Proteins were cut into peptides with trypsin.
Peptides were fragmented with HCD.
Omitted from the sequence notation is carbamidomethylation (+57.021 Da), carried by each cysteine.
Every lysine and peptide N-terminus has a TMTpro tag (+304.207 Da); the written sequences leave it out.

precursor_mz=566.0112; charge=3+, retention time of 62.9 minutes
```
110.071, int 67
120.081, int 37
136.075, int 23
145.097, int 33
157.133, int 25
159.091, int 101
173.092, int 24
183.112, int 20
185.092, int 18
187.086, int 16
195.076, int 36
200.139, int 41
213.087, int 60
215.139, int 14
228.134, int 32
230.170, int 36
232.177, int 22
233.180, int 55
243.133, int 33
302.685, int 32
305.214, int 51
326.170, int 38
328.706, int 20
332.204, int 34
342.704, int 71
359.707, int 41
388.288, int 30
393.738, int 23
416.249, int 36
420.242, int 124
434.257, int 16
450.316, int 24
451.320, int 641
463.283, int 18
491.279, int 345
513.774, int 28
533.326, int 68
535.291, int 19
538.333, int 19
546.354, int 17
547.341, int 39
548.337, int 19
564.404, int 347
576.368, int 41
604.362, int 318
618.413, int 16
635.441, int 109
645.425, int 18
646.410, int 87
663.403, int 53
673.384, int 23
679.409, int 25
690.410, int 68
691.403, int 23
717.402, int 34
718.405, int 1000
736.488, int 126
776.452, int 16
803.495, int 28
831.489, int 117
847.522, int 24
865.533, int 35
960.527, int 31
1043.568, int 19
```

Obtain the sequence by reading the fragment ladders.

Precursor m/z = 566.0112, charge = 3+, neutral mass = 1695.012 Da.

y ladder as read from the C-terminus, with water plus a proton (19.018) as the base:
y1 451.320: +432.302 = K(+304.21)
y2 564.404: +113.084 = L/I
y3 635.441: +71.037 = A
y4 736.488: +101.047 = T
y5 865.533: +129.045 = E
Step from the last y ion to MH+: 830.49 = an unread stretch

From a start of one proton (1.007), the b ions read from the N-terminal end:
b1 420.242: +419.235 = D with the terminal +304.21
b2 491.279: +71.037 = A
b3 604.362: +113.083 = L/I
b4 718.405: +114.043 = N
b5 831.489: +113.084 = L/I
b6 960.527: +129.038 = E

Peptide matched to the spectrum: DALNIETAIK, computed mass 1695.006 Da. Caveat: nothing in these steps tells L from I.

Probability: 99%
Peak labels: 451.320 = y1; 564.404 = y2; 635.441 = y3; 736.488 = y4; 865.533 = y5; 420.242 = b1; 491.279 = b2; 604.362 = b3; 718.405 = b4; 831.489 = b5; 960.527 = b6; 618.413 = y3-NH3; 847.522 = y5-H2O; 1043.568 = b7-H2O; 463.283 = a2; 576.368 = a3; 690.410 = a4; 803.495 = a5; 145.097 = internal TA-CO; 173.092 = internal TA; 200.139 = internal LN-CO; 215.139 = internal IE-CO; 228.134 = internal LN; 243.133 = internal IE; 305.214 = cleaved tag